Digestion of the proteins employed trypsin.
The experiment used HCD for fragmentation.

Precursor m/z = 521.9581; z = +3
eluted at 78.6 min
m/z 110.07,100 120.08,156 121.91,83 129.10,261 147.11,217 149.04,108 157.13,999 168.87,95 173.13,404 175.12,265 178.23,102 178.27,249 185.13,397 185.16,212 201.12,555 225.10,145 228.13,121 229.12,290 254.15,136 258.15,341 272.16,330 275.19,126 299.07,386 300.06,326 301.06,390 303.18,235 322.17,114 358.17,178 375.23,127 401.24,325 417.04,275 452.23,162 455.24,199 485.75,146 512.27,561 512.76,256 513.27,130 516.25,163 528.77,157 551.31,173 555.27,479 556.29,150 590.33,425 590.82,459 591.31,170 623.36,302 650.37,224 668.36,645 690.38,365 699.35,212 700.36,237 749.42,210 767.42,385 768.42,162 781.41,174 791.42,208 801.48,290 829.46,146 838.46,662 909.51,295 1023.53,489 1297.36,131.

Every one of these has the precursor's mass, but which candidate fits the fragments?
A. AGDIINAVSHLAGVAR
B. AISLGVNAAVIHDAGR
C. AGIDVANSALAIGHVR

Answer: B

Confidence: secure
Annotation: a2 = 157.13 | y8 = 838.46 | y6 = 668.36 | y10 2+ = 512.27 | y10 = 1023.53 | y5 = 555.27 | y12 2+ = 590.33 | b2 = 185.13 | y7 = 767.42 | y14 2+ = 690.38 | int. SLG = 258.15 | b3 = 272.16 | y9 = 909.51 | y1 = 175.12 | y3 = 303.18 | y7-H2O = 749.42 | y9 2+ = 455.24 | b3-H2O = 254.15 | imm H = 110.07